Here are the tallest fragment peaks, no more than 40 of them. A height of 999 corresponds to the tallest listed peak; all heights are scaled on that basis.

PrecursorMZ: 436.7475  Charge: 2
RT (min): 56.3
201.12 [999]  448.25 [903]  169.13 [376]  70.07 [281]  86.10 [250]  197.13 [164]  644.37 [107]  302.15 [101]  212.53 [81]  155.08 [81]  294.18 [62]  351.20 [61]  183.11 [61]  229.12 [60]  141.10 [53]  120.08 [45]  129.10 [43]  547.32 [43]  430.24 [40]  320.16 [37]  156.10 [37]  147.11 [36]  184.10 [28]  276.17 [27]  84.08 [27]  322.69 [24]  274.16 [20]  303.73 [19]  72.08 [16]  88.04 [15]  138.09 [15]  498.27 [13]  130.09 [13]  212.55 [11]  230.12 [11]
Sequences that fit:
  DLPVPGFK [99%]
PTMs: none
Share of listed intensity explained: 91%
Bond coverage: 6 of 7
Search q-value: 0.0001
What each peak is:
Imm-P	70.07
Imm-V	72.08
Imm-K-NH3	84.08
Imm-L/I	86.10
a1	88.04
Imm-F	120.08
y1-H2O	129.10
y1-NH3	130.09
y1	147.11
int. PG	155.08
int. PV-CO	169.13
int. PV	197.13
a2	201.12
b2	229.12
y2-H2O	276.17
y2	294.18
int. PGF	302.15
y6^2+	322.69
y3	351.20
y4-H2O	430.24
y4	448.25
int. PVPGF	498.27
y5	547.32
y6	644.37

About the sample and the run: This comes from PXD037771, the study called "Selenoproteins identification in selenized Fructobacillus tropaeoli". Organism of origin: Fructobacillus tropaeoli. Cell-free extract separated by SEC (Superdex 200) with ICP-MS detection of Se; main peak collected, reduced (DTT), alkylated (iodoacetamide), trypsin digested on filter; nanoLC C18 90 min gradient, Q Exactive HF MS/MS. Conditions of this sample: strain: CRL 2034; material: cell-free extract; medium: MRSf; time: 24 h growth; extract: size-exclusion chromatography selenium peak fraction, trypsin digest. Peptides were generated by digestion with trypsin. Mass spectrometer Q Exactive HF, fragmentation HCD.